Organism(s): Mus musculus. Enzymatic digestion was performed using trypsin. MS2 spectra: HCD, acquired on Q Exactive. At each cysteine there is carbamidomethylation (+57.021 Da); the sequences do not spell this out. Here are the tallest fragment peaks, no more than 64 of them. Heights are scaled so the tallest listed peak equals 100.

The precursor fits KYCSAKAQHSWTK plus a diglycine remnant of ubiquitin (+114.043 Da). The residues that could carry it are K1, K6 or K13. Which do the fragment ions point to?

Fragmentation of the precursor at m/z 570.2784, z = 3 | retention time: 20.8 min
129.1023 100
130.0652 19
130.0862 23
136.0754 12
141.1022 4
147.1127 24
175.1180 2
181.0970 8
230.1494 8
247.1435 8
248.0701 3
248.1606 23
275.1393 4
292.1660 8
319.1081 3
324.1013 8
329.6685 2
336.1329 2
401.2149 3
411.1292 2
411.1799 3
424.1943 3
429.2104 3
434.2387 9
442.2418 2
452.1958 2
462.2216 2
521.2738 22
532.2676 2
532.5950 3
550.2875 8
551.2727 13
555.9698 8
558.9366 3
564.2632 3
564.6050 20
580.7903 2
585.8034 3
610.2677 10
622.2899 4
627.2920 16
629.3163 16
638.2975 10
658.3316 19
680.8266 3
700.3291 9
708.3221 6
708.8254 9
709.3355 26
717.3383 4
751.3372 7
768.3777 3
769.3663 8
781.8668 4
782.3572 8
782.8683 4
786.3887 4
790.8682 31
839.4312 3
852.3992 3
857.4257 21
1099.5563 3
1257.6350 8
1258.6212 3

The modification is on K6: KYCSAK(+114.04)AQHSWTK. Agreement with y10²⁺ at 629.3163, y11²⁺ at 709.3355 and y12²⁺ at 790.8682 is found for K6 but not for K1. Evidence: y1 at 147.1127, y2 at 248.1606 and y4 at 521.2738. Fits K6. Does not fit K13.

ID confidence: almost certain, 99%
Fragment assignments: y1-H2O = 129.10; y1-NH3 = 130.09; imm(Y) = 136.08; y1 = 147.11; y2-H2O = 230.15; internal-CS = 248.07; y2 = 248.16; b2-NH3 = 275.14; b2 = 292.17; internal-CSA = 319.11; internal-YC = 324.10; y5²⁺ = 329.67; internal-SAK(+114.04) = 401.21; internal-HSW = 411.18; a3 = 424.19; y7²⁺ = 429.21; y3 = 434.24; internal-K(+114.04)AQ = 442.24; b3 = 452.20; b7²⁺ = 462.22; y4 = 521.27; y8²⁺ = 550.29; prec-NH3³⁺ = 564.61; y9²⁺ = 585.80; b5 = 610.27; y10²⁺ = 629.32; b10²⁺ = 638.30; y5 = 658.33; y11-H2O²⁺ = 700.33; y11²⁺ = 709.34; y6-H2O = 768.38; y6-NH3 = 769.37; b12²⁺ = 781.87; y12-NH3²⁺ = 782.36; y6 = 786.39; y12²⁺ = 790.87; b6 = 852.40; y7 = 857.43; y8 = 1099.56; y10 = 1257.64